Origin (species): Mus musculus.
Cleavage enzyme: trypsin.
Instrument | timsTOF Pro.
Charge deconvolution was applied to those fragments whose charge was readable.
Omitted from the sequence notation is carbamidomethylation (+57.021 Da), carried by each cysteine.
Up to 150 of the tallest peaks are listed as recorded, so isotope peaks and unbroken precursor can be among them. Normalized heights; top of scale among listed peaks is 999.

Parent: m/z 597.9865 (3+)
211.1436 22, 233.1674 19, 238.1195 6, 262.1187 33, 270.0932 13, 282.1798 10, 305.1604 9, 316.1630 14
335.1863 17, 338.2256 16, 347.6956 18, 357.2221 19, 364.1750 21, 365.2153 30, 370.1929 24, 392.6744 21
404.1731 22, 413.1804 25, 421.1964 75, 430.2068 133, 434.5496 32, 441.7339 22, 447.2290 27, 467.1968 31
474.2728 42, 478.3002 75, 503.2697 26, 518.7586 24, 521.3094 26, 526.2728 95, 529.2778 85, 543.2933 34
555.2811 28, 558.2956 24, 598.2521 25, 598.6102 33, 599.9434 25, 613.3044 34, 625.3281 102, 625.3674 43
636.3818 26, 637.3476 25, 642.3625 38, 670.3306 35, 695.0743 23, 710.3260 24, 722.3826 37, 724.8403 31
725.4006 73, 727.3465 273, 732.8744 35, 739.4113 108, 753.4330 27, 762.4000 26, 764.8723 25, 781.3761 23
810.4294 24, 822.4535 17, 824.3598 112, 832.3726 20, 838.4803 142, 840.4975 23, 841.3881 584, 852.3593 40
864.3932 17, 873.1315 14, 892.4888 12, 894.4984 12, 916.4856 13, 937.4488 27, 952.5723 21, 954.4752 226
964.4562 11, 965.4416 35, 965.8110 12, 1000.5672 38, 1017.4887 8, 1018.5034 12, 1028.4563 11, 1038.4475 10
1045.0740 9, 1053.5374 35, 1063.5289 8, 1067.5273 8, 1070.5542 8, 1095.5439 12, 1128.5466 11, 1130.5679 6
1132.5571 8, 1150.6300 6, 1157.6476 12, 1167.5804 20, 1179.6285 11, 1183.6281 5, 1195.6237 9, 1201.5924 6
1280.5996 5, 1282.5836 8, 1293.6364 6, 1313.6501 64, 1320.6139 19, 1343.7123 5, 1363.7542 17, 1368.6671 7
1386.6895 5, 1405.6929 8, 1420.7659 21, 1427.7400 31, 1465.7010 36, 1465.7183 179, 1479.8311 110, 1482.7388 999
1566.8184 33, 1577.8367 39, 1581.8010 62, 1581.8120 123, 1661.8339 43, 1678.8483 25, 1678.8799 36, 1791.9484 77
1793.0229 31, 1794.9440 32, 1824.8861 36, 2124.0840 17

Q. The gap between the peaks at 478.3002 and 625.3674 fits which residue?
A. The gap is 147.0672, which matches phenylalanine (F), residue mass 147.0684.

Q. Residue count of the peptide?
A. Residue count: 18.

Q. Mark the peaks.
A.
b2: 211.14
internal FN: 262.12
internal PAF: 316.16
y8^2: 364.18
internal PVPA: 365.22
y9^2: 421.20
internal PAFN: 430.21
internal FNVI: 474.27
b5: 478.30
y11-17^2: 518.76
y5: 526.27
internal PAFNV: 529.28
y6: 613.30
b6: 625.37
internal PAFNVI: 642.36
y7: 670.33
y8-17: 710.33
b7-17: 722.38
y8: 727.35
y15-18^2: 732.87
b7: 739.41
y9-17: 824.36
b8: 838.48
y9: 841.39
y10-17: 937.45
y10: 954.48
y11: 1053.54
y12: 1167.58
y14-17: 1368.67
y15-17: 1465.72
y15: 1482.74
y16: 1581.81
y17-17: 1661.83
y17: 1678.88
precursor: 1791.95

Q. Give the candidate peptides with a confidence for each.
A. LPVPAFNVINGGSHAGNK
P(correct): 99%

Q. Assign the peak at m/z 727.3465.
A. For m/z 727.3465, the assignment is y8: the last 8 residues (GGSHAGNK), charge 1+.

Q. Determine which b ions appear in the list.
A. b2, b5, b6, b7 and b8.

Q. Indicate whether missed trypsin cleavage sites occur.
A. No missed cleavages.